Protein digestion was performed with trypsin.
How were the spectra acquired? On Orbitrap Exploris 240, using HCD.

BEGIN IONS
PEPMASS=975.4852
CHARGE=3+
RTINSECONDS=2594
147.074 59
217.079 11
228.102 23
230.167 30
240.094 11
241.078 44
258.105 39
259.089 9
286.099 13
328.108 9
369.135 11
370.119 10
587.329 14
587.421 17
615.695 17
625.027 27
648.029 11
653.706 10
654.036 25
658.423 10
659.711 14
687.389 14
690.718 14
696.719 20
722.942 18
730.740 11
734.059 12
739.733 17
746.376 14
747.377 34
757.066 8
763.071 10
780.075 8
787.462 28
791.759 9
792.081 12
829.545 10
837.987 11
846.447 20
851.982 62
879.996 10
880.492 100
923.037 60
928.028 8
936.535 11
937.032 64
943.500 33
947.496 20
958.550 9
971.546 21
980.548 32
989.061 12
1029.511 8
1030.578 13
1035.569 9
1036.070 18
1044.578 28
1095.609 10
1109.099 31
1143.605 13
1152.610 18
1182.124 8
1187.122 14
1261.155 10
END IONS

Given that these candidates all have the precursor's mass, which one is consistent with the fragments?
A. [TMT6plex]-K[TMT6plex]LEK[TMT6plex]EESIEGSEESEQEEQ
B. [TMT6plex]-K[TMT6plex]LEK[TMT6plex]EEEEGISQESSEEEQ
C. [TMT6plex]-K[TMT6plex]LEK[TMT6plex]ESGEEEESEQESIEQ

Option B, [TMT6plex]-K[TMT6plex]LEK[TMT6plex]EEEEGISQESSEEEQ. Looking at matched b and y ions, we get 5 for A, 13 for B and 4 for C.

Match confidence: near certain, 99%
Peak labels: 147.07 = y1 | 217.08 = internal ES | 230.17 = whole tag | 258.11 = y2-H2O | 259.09 = y2-NH3 | 587.42 = b1 | 658.42 = b5++ | 722.94 = b6++ | 787.46 = b7++ | 829.55 = b3 | 851.98 = b8++ | 880.49 = b9++ | 928.03 = b10-H2O++ | 937.03 = b10++ | 971.55 = b11-H2O++ | 980.55 = b11++ | 1035.57 = b12-H2O++ | 1036.07 = b12-NH3++ | 1044.58 = b12++ | 1109.10 = b13++ | 1143.61 = b14-H2O++ | 1152.61 = b14++ | 1187.12 = b15-H2O++